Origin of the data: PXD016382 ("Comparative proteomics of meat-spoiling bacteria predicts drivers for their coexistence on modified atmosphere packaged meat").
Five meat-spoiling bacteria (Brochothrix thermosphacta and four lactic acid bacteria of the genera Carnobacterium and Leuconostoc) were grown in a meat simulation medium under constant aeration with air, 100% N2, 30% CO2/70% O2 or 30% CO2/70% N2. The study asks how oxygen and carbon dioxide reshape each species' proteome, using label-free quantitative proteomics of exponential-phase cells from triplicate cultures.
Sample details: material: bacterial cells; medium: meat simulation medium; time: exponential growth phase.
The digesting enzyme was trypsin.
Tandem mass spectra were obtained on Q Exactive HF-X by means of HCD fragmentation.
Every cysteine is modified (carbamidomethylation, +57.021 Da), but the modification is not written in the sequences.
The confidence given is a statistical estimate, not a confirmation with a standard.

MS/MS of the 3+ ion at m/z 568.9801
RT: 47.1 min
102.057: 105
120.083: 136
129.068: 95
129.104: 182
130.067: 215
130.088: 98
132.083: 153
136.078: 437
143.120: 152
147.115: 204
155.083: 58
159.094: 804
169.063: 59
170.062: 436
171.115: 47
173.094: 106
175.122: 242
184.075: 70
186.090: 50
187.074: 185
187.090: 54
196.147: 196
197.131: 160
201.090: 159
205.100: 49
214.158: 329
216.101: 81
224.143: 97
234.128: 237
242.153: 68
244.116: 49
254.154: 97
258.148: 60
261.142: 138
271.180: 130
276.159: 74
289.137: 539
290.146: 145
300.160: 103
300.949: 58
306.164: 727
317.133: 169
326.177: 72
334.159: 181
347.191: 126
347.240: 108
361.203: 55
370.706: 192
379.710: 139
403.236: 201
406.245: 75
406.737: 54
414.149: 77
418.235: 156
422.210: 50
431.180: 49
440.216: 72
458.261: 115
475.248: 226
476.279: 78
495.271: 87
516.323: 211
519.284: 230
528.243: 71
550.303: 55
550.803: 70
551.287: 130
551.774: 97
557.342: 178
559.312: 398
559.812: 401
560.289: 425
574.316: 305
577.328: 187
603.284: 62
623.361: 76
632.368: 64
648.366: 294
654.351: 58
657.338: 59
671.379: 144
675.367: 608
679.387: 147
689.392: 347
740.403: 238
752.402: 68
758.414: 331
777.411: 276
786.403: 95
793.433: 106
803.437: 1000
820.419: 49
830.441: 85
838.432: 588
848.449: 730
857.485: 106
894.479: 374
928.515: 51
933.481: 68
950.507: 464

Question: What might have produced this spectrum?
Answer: KTDLVNSVAEATELSK, very high

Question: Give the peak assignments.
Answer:
ion	m/z
y1	147.115
y4	476.279
y5	577.328
y6	648.366
y7	777.411
y8	848.449
b3++	173.094
b5	557.342
b6	671.379
b7	758.414
b7++	379.710
b8	857.485
b9	928.515
y1-H2O	129.104
y1-NH3	130.088
y5-H2O	559.312
y8-H2O	830.441
b6-NH3	654.351
b7-H2O	740.403
b7-H2O++	370.706
SVA internal	258.148
VAE internal	300.160
immonium E	102.057

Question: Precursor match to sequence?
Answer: Computed m/z 568.9720, giving +14.3 ppm error.